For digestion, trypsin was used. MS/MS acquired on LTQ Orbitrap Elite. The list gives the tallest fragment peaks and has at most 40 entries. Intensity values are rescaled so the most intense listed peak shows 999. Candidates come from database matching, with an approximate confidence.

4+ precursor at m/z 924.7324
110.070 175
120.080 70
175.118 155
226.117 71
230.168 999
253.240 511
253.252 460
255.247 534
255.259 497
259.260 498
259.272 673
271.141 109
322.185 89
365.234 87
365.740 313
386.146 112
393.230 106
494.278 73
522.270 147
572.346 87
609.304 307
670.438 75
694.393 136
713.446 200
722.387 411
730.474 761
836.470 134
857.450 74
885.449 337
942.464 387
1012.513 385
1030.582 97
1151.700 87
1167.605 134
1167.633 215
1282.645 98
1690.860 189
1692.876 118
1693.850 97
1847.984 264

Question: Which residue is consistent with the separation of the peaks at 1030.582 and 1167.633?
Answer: They sit 137.051 apart, and that matches histidine (H) (residue mass 137.059).

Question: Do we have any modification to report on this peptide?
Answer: Yes, it is modified: a TMT 6/10/11-plex tag on the N-terminus, a TMT 6/10/11-plex tag on K10, carbamidomethylation on C12 and a TMT 6/10/11-plex tag on K24.

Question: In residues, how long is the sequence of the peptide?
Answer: Its length is 25 residues.

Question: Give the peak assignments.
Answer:
- 175.12: y1 +R
- 730.47: y4 +PTK[+229.1629]
- 365.74: y4++
- 1030.58: y7 +AND
- 1167.63: y8 +H
- 1282.65: y9 +D
- 393.23: b1 +[+229.1629]-Y
- 522.27: b2 +E
- 609.30: b3 +S
- 722.39: b4 +L
- 885.45: b5 +Y
- 942.46: b6 +G
- 713.45: y4-NH3
- 365.23: a1
- 494.28: a2
- 694.39: a4
- 857.45: a5
- 226.12: int PQ
- 386.15: int PC[+57.0215]Q
- 110.07: H immonium
- 120.08: F immonium
- 230.17: intact tag

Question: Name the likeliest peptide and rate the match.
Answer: [+229.1629]-YESLYGPQFK[+229.1629]PC[+57.0215]QMLLDHANDPTK[+229.1629]R 0.99

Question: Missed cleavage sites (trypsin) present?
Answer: Number missed: 1, directly after K24.

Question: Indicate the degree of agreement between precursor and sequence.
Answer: The theoretical m/z is 924.7375, which gives an error of -5.5 ppm.

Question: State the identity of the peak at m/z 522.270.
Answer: For m/z 522.270, the assignment is b2: the first 2 residues (YE), charge 1+.